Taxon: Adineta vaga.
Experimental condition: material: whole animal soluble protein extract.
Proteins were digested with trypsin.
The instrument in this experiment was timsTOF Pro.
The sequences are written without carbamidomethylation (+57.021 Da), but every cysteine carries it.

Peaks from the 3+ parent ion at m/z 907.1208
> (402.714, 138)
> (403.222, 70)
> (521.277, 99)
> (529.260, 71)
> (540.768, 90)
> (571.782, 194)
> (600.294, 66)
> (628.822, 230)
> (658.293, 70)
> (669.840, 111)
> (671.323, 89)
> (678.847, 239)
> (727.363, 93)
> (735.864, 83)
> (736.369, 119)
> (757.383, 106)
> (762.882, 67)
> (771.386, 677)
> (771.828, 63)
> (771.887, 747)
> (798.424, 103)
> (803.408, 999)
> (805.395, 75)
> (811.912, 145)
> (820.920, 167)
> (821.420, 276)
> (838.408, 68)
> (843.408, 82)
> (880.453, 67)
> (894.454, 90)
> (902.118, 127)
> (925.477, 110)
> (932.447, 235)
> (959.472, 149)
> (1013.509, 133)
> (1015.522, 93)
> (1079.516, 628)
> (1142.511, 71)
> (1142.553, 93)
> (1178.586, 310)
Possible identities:
* AYHEQLTVAEITNAVFEPANQM[Oxidation]VK 90%
PTMs: oxidation on M22 | Error: +3.0 ppm | Explained intensity: 76% | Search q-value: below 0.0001 | Precursor neutral mass: 2718.341 Da
Peak identities: 521.277 -> y4 | 571.782 -> b10 2+ | 669.840 -> b12-H2O 2+ | 678.847 -> b12 2+ | 727.363 -> b13-NH3 2+ | 735.864 -> b13 2+ | 736.369 -> b13 2+ iso1 | 762.882 -> b14-NH3 2+ | 771.386 -> b14 2+ | 771.887 -> b14 2+ iso1 | 803.408 -> y7 | 811.912 -> b15-H2O 2+ | 820.920 -> b15 2+ | 821.420 -> b15 2+ iso1 | 843.408 -> b7 | 894.454 -> b16 2+ | 932.447 -> y8 | 1013.509 -> b9 | 1015.522 -> y9-CH4SO | 1079.516 -> y9 | 1142.553 -> b10 | 1178.586 -> y10